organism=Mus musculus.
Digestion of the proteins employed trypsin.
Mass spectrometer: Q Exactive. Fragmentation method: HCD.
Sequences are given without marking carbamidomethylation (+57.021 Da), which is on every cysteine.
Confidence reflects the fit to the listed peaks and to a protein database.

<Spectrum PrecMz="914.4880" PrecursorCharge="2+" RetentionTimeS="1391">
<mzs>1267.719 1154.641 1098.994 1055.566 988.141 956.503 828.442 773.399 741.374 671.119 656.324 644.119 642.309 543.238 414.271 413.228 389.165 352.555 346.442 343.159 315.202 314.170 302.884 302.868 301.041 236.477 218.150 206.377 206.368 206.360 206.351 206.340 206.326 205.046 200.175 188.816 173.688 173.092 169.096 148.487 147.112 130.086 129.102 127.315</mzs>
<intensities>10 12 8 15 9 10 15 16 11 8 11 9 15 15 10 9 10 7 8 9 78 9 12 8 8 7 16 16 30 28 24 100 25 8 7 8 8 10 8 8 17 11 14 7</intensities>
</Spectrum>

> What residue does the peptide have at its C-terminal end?
It is lysine (K).

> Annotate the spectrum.
147.112 is y1 | 218.150 is y2 | 315.202 is y3 | 414.271 is y4 | 828.442 is y8 | 956.503 is y9 | 1055.566 is y10 | 1154.641 is y11 | 1267.719 is y12 | 173.092 is b2 | 773.399 is b8 | 129.102 is y1-H2O | 130.086 is y1-NH3 | 343.159 is b4-H2O | 543.238 is b6-H2O | 656.324 is b7-H2O | 314.170 is internal AEL | 389.165 is internal STAE

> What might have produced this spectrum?
ATSTAELVVQGEEVVPAK - 99%

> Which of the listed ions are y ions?
y1, y2, y3, y4, y8, y9, y10, y11 and y12.